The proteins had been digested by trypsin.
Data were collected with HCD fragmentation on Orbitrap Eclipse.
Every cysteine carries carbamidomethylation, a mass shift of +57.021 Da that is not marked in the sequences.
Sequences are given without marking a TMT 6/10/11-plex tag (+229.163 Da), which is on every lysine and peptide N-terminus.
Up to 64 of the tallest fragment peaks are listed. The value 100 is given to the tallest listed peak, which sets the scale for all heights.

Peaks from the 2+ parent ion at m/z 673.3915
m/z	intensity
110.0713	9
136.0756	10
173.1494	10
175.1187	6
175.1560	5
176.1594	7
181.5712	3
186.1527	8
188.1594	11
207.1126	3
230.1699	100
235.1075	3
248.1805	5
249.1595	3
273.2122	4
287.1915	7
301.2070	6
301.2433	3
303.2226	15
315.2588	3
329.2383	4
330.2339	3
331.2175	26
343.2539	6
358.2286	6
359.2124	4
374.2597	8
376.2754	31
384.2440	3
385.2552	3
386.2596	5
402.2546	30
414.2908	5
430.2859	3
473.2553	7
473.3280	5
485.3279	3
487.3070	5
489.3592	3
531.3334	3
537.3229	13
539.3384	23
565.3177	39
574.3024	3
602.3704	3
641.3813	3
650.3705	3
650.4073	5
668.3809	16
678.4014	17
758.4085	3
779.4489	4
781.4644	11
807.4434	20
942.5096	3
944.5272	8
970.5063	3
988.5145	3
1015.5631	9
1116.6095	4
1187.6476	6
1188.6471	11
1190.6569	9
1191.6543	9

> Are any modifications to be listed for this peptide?
No, nothing to report.

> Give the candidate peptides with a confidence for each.
TAYIEYK, probability 99%

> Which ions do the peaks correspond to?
{"tag ion": 230.1699, "b3": 565.3177, "y1": 376.2754, "b2": 402.2546, "b1": 331.2175, "y2": 539.3384, "b5": 807.4434, "b4": 678.4014, "y3": 668.3809, "a1": 303.2226, "a3": 537.3229, "y4": 781.4644, "immonium Y": 136.0756, "y6": 1015.5631, "a2": 374.2597, "y5": 944.5272, "a4": 650.4073, "a5": 779.4489, "y3-H2O": 650.3705, "b6": 970.5063, "internal AY": 235.1075, "internal AY-CO": 207.1126, "b2-H2O": 384.2440, "a6": 942.5096}

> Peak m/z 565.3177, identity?
The annotation at m/z 565.3177 is b3, which stands for the first 3 residues (TAY), charge 1+.

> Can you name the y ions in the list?
y1, y2, y3, y4, y5 and y6.

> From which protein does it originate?
Disco-interacting protein 2 homolog A (Dip2a, Q8BWT5), residues 461 to 467; the same sequence is also encoded elsewhere (other genes: 1).